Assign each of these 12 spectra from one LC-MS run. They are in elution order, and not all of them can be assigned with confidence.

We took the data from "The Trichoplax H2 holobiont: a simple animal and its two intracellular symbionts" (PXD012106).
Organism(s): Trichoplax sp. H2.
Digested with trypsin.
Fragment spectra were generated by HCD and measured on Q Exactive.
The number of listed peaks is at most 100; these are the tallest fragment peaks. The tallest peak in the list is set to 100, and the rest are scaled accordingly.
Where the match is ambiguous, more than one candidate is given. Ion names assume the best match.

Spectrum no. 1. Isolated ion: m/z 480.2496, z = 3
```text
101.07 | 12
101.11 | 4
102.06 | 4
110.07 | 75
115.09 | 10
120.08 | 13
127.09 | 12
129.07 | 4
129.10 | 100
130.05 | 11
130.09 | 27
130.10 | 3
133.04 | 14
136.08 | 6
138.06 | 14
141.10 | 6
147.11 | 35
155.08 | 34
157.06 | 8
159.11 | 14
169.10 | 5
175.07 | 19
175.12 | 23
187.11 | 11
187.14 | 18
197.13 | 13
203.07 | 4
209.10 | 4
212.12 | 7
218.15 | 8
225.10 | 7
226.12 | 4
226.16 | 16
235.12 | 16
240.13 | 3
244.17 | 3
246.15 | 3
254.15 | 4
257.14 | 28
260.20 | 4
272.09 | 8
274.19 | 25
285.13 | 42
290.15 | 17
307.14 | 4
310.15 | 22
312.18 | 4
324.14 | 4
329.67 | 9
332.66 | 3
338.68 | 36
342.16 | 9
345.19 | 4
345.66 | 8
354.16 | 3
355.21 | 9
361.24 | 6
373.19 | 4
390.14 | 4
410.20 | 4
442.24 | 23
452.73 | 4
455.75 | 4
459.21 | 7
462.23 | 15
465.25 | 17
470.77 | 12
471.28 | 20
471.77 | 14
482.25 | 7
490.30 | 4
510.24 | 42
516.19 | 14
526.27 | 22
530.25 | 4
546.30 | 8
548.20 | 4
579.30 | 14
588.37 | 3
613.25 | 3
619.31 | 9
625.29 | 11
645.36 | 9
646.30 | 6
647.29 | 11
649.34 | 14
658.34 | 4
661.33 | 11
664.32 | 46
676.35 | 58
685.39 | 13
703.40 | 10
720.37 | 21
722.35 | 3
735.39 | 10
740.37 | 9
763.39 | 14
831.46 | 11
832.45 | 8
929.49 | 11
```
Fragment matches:
- y1 +K, 147.11
- y2 +A, 218.15
- y3 +H, 355.21
- y4 +S, 442.24
- y5 +H, 579.30
- y5++, 290.15
- y6 +P, 676.35
- y6++, 338.68
- y8 +GV, 832.45
- y9 +P, 929.49
- y9++, 465.25
- b2 +HF, 285.13
- b3 +G, 342.16
- b5 +PA, 510.24
- b7 +PG, 664.32
- b7++, 332.66
- b8 +V, 763.39
- y1-H2O, 129.10
- y1-NH3, 130.09
- y6-H2O, 658.34
- y6-H2O++, 329.67
- b3-H2O, 324.14
- b8-H2O++, 373.19
- a2, 257.14
- a5, 482.25
- a8, 735.39
- int. GP-CO, 127.09
- int. PA-CO, 141.10
- int. GP, 155.08
- int. PA, 169.10
- int. VP, 197.13
- int. HA, 209.10
- int. HS, 225.10
- int. GPA, 226.12
- int. PH, 235.12
- int. PGV, 254.15
- int. PHSH, 459.21
- immonium K, 101.11
- immonium H, 110.07
- immonium F, 120.08
What it could be:
  HFGPAPGVPHSHAK 99%

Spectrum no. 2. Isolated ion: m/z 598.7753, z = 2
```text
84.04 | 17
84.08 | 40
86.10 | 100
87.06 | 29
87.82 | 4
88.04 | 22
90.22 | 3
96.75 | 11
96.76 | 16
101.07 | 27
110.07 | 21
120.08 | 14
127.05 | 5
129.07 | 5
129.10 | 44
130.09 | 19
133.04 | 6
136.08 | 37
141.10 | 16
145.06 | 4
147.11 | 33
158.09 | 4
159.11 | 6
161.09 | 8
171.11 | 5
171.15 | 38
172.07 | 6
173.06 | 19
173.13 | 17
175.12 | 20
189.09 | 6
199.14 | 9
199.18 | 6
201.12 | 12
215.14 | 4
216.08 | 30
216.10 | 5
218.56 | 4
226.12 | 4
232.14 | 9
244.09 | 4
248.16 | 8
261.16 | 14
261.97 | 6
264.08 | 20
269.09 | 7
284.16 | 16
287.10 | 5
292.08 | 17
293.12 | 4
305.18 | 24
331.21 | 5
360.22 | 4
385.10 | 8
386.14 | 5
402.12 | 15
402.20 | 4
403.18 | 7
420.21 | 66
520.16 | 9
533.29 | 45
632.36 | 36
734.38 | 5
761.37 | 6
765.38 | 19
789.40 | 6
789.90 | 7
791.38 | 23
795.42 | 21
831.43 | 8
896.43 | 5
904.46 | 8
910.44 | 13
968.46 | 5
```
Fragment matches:
- y1 +K, 147.11
- y2 +T, 248.16
- y3 +G, 305.18
- y4 +N(deam), 420.21
- y5 +I, 533.29
- y6 +V, 632.36
- y7 +Y, 795.42
- y8 +D, 910.44
- b2 +DG, 173.06
- b3 +N, 287.10
- b4 +D, 402.12
- y1-H2O, 129.10
- y1-NH3, 130.09
- y4-H2O, 402.20
- y4-NH3, 403.18
- b3-H2O, 269.09
- b4-NH3, 385.10
- a1, 88.04
- a2, 145.06
- int. GN, 172.07
- immonium K-NH3, 84.08
- immonium L/I, 86.10
- immonium N, 87.06
- immonium Y, 136.08
What it could be:
  DGNDYVIN(deam)GTK 99%

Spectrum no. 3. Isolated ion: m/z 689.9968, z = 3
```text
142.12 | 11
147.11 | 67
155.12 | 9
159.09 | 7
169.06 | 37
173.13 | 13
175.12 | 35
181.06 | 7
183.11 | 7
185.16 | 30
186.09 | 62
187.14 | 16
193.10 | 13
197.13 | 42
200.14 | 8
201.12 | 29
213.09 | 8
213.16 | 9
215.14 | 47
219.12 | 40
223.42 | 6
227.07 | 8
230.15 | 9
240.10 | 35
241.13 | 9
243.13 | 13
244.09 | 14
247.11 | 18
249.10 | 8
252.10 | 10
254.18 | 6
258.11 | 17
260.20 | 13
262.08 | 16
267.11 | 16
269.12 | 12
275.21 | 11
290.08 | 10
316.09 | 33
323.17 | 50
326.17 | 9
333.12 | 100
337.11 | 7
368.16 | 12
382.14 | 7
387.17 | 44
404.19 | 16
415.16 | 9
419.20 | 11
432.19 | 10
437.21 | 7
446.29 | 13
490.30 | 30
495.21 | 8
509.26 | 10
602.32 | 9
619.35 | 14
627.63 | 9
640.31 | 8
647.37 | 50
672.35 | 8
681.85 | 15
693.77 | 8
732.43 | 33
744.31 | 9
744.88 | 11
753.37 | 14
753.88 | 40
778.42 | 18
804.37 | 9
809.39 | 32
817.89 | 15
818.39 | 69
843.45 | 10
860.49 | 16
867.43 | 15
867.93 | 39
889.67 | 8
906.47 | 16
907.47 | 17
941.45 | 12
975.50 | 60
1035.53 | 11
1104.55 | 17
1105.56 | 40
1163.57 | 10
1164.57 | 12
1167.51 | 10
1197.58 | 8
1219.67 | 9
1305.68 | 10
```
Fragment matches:
- y1 +K, 147.11
- y2 +K, 275.21
- y4 +NT, 490.30
- y5 +E, 619.35
- y6 +L, 732.43
- y7 +Q, 860.49
- y8 +D, 975.50
- y9 +E, 1104.55
- y14++, 753.37
- y15++ +E, 817.89
- y16++ +V, 867.43
- y17+++ +M(ox), 627.63
- b2 +AN, 186.09
- b3 +M(ox), 333.12
- b4 +V, 432.19
- y5-NH3, 602.32
- y7-NH3, 843.45
- y12-H2O++, 672.35
- y15-NH3++, 809.39
- b2-NH3, 169.06
- b3-CH4SO, 269.12
- b3-NH3, 316.09
- b4-NH3, 415.16
- b8-H2O, 744.31
- a4, 404.19
- y14++ iso1, 753.88
- y15++ iso1, 818.39
- y16++ iso1, 867.93
- y9 iso1, 1105.56
What it could be:
  ANM(ox)VEGSGSLEDQLENTKK with an M+2 precursor 99%

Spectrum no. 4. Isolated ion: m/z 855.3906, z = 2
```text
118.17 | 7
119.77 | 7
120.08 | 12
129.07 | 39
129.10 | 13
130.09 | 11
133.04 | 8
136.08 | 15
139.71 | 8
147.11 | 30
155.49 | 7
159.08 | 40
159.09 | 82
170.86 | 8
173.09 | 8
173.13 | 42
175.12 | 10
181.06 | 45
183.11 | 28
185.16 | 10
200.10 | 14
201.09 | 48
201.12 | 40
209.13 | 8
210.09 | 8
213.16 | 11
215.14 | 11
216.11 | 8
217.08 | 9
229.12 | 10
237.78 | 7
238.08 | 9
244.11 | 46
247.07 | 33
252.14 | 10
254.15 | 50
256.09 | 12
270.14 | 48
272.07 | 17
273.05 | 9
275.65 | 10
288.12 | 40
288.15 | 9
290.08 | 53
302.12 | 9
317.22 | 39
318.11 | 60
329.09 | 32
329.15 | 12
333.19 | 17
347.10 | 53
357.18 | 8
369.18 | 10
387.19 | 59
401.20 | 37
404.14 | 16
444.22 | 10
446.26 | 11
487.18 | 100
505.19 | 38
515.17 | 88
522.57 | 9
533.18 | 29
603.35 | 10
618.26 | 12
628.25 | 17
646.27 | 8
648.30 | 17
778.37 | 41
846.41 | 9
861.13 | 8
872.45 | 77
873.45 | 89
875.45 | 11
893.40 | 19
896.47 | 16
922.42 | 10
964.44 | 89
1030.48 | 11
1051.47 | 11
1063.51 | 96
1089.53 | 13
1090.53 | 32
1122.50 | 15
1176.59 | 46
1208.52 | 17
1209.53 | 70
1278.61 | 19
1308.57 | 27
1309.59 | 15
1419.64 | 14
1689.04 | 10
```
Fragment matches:
- y1 +K, 147.11
- y3 +GL, 317.22
- y4 +E, 446.26
- y7 +C(cam)TA, 778.37
- y8 +D, 893.40
- y9 +A, 964.44
- y10 +V, 1063.51
- y11 +I, 1176.59
- b2 +EC(cam), 290.08
- b3 +G, 347.10
- b4 +W, 533.18
- b5 +I, 646.27
- y1-H2O, 129.10
- y1-NH3, 130.09
- b2-H2O, 272.07
- b3-H2O, 329.09
- b4-H2O, 515.17
- b5-H2O, 628.25
- a4, 505.19
- int. C(cam)GW, 404.14
- immonium C(cam), 133.04
- immonium W, 159.09
What it could be:
  EC(cam)GWIVADC(cam)TAEGLK with an M+1 precursor 99%

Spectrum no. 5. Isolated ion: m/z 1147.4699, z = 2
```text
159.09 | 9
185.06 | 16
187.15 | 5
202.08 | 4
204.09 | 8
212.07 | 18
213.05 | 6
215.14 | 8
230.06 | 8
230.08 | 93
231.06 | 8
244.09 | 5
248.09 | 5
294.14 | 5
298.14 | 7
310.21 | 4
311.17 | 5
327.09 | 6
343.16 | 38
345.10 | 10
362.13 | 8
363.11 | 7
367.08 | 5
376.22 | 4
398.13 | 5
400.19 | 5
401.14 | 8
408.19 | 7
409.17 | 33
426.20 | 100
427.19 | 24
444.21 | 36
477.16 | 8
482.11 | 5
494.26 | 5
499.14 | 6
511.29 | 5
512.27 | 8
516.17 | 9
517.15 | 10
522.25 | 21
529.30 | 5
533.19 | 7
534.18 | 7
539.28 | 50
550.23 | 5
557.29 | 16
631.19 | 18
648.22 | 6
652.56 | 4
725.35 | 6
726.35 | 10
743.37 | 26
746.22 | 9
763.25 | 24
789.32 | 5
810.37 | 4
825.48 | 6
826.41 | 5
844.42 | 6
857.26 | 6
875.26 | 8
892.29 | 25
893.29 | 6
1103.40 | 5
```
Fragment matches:
- y2 +DN, 248.09
- y3 +N, 362.13
- y4 +N(deam), 477.16
- y5 +G, 534.18
- y7 +ND, 763.25
- y8 +E, 892.29
- b2 +DN, 230.08
- b3 +L, 343.16
- b4 +T, 444.21
- b5 +L, 557.29
- b6 +W, 743.37
- b7 +T, 844.42
- y2-NH3, 231.06
- y3-NH3, 345.10
- y5-H2O, 516.17
- y5-NH3, 517.15
- y6-H2O, 631.19
- y7-NH3, 746.22
- y8-NH3, 875.26
- b2-H2O, 212.07
- b2-NH3, 213.05
- b4-H2O, 426.20
- b5-H2O, 539.28
- b6-H2O, 725.35
- b6-NH3, 726.35
- b7-H2O, 826.41
- a2, 202.08
- int. LT-CO, 187.15
- int. LT, 215.14
- int. NE, 244.09
- immonium W, 159.09
What it could be:
  DNLTLWTTDNEVENDGN(deam)NDN 55%
  DNLTLWTTDNEVENDGNN(deam)DN 25%
  DNLTLWTTDNEVEN(deam)DGNNDN 15%
Positional isomers that this scan does not fully resolve.

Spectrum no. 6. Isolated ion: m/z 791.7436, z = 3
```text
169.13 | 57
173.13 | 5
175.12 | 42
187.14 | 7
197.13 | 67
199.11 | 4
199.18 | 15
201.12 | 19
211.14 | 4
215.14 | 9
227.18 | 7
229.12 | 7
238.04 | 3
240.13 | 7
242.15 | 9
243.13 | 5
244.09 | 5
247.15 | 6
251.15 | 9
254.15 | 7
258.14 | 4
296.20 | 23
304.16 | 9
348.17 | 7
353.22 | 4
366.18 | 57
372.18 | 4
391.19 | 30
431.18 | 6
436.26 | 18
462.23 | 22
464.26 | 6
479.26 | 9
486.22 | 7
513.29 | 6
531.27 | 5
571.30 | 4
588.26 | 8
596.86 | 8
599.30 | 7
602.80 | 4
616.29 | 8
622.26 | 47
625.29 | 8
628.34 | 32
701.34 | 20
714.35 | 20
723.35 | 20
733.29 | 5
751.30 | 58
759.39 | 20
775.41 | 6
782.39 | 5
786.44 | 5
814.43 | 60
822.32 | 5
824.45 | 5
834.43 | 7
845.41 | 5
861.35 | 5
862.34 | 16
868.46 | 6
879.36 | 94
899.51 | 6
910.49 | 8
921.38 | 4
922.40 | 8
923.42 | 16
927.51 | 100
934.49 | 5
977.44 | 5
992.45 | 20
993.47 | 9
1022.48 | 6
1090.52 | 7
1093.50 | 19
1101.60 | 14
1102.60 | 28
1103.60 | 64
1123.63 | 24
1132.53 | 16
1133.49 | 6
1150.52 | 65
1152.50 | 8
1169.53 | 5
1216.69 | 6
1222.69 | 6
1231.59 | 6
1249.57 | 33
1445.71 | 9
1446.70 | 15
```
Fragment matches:
- y1 +R, 175.12
- y2 +E, 304.16
- y3 +S, 391.19
- y4 +A, 462.23
- y5 +C(cam), 622.26
- y6 +E, 751.30
- y7 +Q, 879.36
- y8 +L, 992.45
- y9 +T, 1093.50
- y10 +G, 1150.52
- y11 +V, 1249.57
- y11++, 625.29
- y13 +PV, 1445.71
- y13++, 723.35
- b5, 588.26
- b6 +I, 701.34
- b7 +L, 814.43
- b8 +I, 927.51
- b8++, 464.26
- b10 +PV, 1123.63
- y6-H2O, 733.29
- y7-H2O, 861.35
- y7-NH3, 862.34
- y7-H2O++, 431.18
- y10-NH3, 1133.49
- y11-H2O++, 616.29
- y13-H2O++, 714.35
- b2-NH3, 199.11
- b8-NH3, 910.49
- a7, 786.44
- a8, 899.51
- int. PV-CO, 169.13
- int. TL-CO, 187.14
- int. PV, 197.13
- int. IL-CO, 199.18
- int. IP, 211.14
- int. TL, 215.14
- int. IL, 227.18
- int. VGT-H2O, 240.13
- int. LQ, 242.15
- int. EI, 243.13
- int. NE, 244.09
- int. VGT, 258.14
- int. PVV, 296.20
- int. PVVG, 353.22
- int. NEEI, 486.22
- y13 iso1, 1446.70
What it could be:
  SKNEEILIPVVGTLQEC(cam)ASER with an M+1 precursor 99%

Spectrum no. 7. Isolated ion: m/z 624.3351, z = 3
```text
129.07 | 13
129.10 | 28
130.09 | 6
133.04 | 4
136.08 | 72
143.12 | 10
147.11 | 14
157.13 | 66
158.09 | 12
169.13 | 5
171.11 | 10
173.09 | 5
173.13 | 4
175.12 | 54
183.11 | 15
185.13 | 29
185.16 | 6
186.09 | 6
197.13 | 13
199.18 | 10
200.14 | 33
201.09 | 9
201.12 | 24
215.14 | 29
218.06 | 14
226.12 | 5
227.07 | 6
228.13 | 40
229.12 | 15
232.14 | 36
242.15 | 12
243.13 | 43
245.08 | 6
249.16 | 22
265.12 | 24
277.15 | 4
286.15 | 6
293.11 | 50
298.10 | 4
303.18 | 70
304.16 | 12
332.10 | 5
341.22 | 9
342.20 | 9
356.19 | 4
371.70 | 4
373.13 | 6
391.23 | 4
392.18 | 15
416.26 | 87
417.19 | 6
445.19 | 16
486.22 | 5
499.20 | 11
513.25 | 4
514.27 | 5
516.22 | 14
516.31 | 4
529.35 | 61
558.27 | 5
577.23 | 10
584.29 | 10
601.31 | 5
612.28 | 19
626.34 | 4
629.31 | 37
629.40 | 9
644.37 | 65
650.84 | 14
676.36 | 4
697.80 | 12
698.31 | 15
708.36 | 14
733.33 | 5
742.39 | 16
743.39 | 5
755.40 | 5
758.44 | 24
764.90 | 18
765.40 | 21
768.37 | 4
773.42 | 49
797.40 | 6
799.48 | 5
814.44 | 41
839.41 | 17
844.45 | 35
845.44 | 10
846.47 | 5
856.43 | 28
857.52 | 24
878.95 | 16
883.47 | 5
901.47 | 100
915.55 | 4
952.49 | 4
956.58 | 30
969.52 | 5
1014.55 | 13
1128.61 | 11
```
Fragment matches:
- y1 +R, 175.12
- y2 +G, 232.14
- y3 +A, 303.18
- y4 +I, 416.26
- y5 +L, 529.35
- y6 +D, 644.37
- y7 +E, 773.42
- y8 +A, 844.45
- y9 +G, 901.47
- y10 +I, 1014.55
- y11 +N, 1128.61
- b2 +AI, 185.13
- b3 +G, 242.15
- b5 +C(cam)N, 516.22
- b6 +I, 629.31
- b7 +I, 742.39
- b8 +N, 856.43
- b9 +I, 969.52
- y1-NH3, 158.09
- y3-NH3, 286.15
- y7-H2O, 755.40
- y9-H2O, 883.47
- b5-NH3, 499.20
- b6-NH3, 612.28
- b8-NH3, 839.41
- b9-NH3, 952.49
- a2, 157.13
- a6, 601.31
- int. GA, 129.07
- int. IG-CO, 143.12
- int. IG, 171.11
- int. AE-CO, 173.09
- int. NI-CO, 200.14
- int. AE, 201.09
- int. DL-CO, 201.12
- int. GC(cam), 218.06
- int. ED-H2O, 227.07
- int. NI, 228.13
- int. DL, 229.12
- int. ED, 245.08
- int. GC(cam)N, 332.10
- int. NII, 341.22
- int. DLI, 342.20
- int. NIGA, 356.19
- int. GAED, 373.13
- int. IGC(cam)N, 445.19
- immonium C(cam), 133.04
What it could be:
  AIGC(cam)NIINIGAEDLIAGR with an M+1 precursor 99%

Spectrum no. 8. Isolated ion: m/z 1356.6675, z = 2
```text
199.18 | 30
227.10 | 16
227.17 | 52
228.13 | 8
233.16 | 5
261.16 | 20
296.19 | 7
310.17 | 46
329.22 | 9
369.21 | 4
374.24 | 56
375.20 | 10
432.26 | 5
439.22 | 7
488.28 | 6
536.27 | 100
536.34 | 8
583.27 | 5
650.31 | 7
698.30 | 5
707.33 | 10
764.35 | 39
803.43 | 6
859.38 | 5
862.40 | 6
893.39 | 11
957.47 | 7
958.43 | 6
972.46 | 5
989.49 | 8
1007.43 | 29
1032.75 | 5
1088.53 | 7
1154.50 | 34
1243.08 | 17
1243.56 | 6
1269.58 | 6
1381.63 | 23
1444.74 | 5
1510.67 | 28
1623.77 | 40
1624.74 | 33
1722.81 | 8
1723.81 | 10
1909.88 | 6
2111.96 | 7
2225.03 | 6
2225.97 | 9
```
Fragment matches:
- y2 +YK, 310.17
- y3 +E, 439.22
- y4 +P, 536.27
- y5 +N, 650.31
- y6 +G, 707.33
- y7 +G, 764.35
- y8 +E, 893.39
- y9 +N, 1007.43
- y10 +F, 1154.50
- y12 +NI, 1381.63
- y13 +E, 1510.67
- y14 +L, 1623.77
- y15 +V, 1722.81
- y22++, 1243.08
- b2 +IL, 227.17
- b3 +F, 374.24
- b7, 803.43
- b9 +GE, 989.49
- b13, 1444.74
- b9-NH3, 972.46
- a2, 199.18
- int. PE, 227.10
- int. LN, 228.13
- int. LF-CO, 233.16
- int. LF, 261.16
- int. FLN, 375.20
- int. LFLN, 488.28
- y15 iso1, 1723.81
What it could be:
  ILFLNSDGEVLENIFNEGGNPEYK with an M+1 precursor 99%

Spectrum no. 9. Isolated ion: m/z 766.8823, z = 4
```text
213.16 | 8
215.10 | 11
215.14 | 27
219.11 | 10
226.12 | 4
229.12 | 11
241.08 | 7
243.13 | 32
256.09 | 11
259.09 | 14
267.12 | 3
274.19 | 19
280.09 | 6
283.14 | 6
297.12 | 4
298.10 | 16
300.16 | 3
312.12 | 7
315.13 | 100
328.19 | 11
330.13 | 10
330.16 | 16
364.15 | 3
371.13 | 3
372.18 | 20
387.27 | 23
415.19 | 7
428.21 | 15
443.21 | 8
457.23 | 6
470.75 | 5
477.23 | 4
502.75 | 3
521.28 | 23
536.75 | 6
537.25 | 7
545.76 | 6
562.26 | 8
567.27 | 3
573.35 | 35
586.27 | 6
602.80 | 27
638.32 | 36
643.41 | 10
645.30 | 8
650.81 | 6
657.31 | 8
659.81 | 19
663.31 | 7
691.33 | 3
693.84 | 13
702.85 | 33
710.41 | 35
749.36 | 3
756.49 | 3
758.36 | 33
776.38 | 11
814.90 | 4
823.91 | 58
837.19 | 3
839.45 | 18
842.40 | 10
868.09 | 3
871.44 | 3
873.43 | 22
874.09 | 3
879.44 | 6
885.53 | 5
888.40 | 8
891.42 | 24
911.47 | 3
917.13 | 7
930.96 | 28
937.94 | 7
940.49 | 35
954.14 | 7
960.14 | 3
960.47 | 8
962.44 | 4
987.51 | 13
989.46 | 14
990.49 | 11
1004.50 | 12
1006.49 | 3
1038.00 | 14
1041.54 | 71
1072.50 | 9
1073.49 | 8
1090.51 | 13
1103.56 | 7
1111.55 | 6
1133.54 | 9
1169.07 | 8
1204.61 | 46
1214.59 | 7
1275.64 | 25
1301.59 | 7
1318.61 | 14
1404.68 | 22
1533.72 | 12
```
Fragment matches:
- y2 +VR, 274.19
- y3 +L, 387.27
- y4 +W, 573.35
- y5 +H, 710.41
- y6 +E, 839.45
- y7 +T, 940.49
- y7++, 470.75
- y8 +T, 1041.54
- y8++, 521.28
- y9 +Y, 1204.61
- y9++, 602.80
- y10 +A, 1275.64
- y10++, 638.32
- y11 +E, 1404.68
- y11++, 702.85
- y12 +E, 1533.72
- y13++ +L, 823.91
- y14++ +V, 873.43
- y15++ +D, 930.96
- y16++ +L, 987.51
- y18++ +FT, 1111.55
- y19++ +D, 1169.07
- y22+++ +GNK, 879.44
- y23+++ +I, 917.13
- y24+++ +E, 960.14
- b3 +NAE, 315.13
- b4 +I, 428.21
- b8, 842.40
- b9 +F, 989.46
- b10 +T, 1090.51
- b10++, 545.76
- b12 +LD, 1318.61
- b12++, 659.81
- y11-H2O++, 693.84
- y12-H2O++, 758.36
- y13-H2O++, 814.90
- b3-H2O, 297.12
- b3-NH3, 298.10
- b10-H2O, 1072.50
- b10-NH3, 1073.49
- b10-H2O++, 536.75
- b10-NH3++, 537.25
- b12-NH3, 1301.59
- b12-H2O++, 650.81
- int. VL, 213.16
- int. DV, 215.10
- int. TL, 215.14
- int. LD, 229.12
- int. EE-H2O, 241.08
- int. EI, 243.13
- int. EE, 259.09
- int. EEA-H2O, 312.12
- int. LDV, 328.19
- int. EEA, 330.13
- int. TLD, 330.16
- int. DFT, 364.15
- int. LEE, 372.18
- int. GNKD, 415.19
- int. LEEA, 443.21
- int. DVLE, 457.23
- int. DFTL, 477.23
- y24+++ iso1, 960.47
What it could be:
  NAEIGNKDFTLDVLEEAYTTEHWLVR with an M+1 precursor 99%

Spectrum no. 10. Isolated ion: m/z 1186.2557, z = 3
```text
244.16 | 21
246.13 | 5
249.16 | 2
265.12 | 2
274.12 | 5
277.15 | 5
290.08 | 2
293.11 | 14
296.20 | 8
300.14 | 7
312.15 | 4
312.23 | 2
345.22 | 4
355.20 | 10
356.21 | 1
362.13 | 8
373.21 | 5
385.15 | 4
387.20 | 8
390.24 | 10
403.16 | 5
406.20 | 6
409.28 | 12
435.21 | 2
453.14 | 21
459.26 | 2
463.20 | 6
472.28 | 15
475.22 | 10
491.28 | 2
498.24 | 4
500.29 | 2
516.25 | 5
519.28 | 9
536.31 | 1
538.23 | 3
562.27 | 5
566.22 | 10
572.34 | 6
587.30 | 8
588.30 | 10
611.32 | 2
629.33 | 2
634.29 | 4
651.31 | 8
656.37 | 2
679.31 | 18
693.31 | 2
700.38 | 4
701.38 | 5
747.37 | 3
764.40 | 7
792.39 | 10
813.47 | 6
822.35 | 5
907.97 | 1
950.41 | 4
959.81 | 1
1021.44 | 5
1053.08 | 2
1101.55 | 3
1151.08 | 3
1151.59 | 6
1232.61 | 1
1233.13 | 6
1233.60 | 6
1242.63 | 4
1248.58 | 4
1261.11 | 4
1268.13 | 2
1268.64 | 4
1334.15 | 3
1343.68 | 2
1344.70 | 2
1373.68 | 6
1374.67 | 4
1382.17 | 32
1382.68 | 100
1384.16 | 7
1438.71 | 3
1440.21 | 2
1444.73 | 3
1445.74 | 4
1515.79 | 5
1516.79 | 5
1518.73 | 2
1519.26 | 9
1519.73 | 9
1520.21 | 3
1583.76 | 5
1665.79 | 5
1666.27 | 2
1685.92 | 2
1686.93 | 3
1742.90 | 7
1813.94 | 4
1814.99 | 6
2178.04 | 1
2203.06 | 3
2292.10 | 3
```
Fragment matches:
- y2 +PK, 244.16
- y3 +E, 373.21
- y4 +V, 472.28
- y5 +D, 587.30
- y6 +L, 700.38
- y7 +I, 813.47
- y11, 1242.63
- y13 +TT, 1444.73
- y14 +A, 1515.79
- y16 +GL, 1685.92
- y17 +G, 1742.90
- y18 +A, 1813.94
- y21++ +MEQ, 1101.55
- y22++ +V, 1151.08
- y23++ +Y, 1232.61
- y24++ +A, 1268.13
- y26++ +PM, 1382.17
- y27++ +I, 1438.71
- y28++ +C(cam), 1518.73
- b3 +LLY, 390.24
- b4 +E, 519.28
- b5 +C(cam), 679.31
- b6 +I, 792.39
- y3-H2O, 355.20
- y26-NH3++, 1373.68
- a4, 491.28
- a5, 651.31
- a6, 764.40
- int. PMA, 300.14
- int. EC(cam)I-H2O, 385.15
- int. EC(cam)I, 403.16
- int. LYE, 406.20
- int. YEC(cam), 453.14
- int. PMAY, 463.20
- int. PMAYV, 562.27
- int. LYEC(cam), 566.22
- int. PMAYVM, 693.31
- y5 iso1, 588.30
- y6 iso1, 701.38
- y22++ iso1, 1151.59
- y24++ iso1, 1268.64
- y26++ iso1, 1382.68
- y13 iso1, 1445.74
- y14 iso1, 1516.79
- y16 iso1, 1686.93
What it could be:
  LLYEC(cam)IPMAYVMEQAGGLATTGEKDILDVEPK with an M+2 precursor 98%

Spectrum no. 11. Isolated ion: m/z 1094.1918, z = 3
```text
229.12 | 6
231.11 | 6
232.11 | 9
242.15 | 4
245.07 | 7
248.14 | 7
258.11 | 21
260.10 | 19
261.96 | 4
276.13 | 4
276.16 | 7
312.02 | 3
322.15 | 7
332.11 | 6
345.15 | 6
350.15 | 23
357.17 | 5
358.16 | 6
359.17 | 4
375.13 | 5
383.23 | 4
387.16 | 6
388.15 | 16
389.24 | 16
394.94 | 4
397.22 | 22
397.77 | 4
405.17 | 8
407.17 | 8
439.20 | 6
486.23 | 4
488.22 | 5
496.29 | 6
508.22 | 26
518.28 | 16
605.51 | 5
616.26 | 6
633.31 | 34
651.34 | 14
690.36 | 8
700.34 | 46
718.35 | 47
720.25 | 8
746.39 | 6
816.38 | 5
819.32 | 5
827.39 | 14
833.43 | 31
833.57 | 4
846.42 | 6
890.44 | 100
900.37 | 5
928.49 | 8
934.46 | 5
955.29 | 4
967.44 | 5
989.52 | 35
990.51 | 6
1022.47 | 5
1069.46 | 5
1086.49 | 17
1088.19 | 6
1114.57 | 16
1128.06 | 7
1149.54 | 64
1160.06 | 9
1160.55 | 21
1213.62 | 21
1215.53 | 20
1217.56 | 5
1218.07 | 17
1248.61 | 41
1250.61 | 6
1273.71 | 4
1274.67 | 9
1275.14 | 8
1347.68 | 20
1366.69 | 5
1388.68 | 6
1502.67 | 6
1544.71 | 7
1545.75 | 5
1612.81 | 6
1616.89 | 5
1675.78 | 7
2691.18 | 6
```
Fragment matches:
- y2 +EK, 276.16
- y3 +L, 389.24
- y4 +E, 518.28
- y5 +D, 633.31
- y6 +I, 746.39
- y7 +S, 833.43
- y8 +G, 890.44
- y9 +V, 989.52
- y10 +C(cam), 1149.54
- y11 +V, 1248.61
- y12 +V, 1347.68
- b2 +YW, 350.15
- b3 +G, 407.17
- b4 +T, 508.22
- b6 +PI, 718.35
- b8 +PL, 928.49
- b9 +W, 1114.57
- b10 +V, 1213.62
- b13 +SED, 1544.71
- b14 +M, 1675.78
- b6-H2O, 700.34
- a2, 322.15
- a6, 690.36
- prec-NH3+++, 1088.19
- int. EV, 229.12
- int. MQ-CO, 232.11
- int. ED, 245.07
- int. QE, 258.11
- int. MQ, 260.10
- int. SED, 332.11
- int. WGT, 345.15
- int. QEV, 357.17
- int. IDE, 358.16
- int. DMQ, 375.13
- int. PLW, 397.22
- int. PLWV, 496.29
What it could be:
  YWGTPIPLWVSEDMQEVVC(cam)VGSIDELEK with an M+1 precursor 98%

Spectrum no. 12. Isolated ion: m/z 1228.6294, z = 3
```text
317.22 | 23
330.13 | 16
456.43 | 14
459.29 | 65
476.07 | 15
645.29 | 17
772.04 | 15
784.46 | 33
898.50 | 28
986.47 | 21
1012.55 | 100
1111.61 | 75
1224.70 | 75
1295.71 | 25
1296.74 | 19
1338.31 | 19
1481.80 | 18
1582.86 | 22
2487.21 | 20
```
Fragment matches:
- y3 +GLK, 317.22
- y5 +AA, 459.29
- y8 +PEV, 784.46
- y9 +N, 898.50
- y10 +N, 1012.55
- y11 +V, 1111.61
- y12 +L, 1224.70
- y13 +A, 1295.71
- y14 +W, 1481.80
- y15 +T, 1582.86
- int. AEE, 330.13
What it could be:
  DLDQATPKDFIAAAEEVDAVTWALVNNPEVAAGLK with an M+2 precursor 90%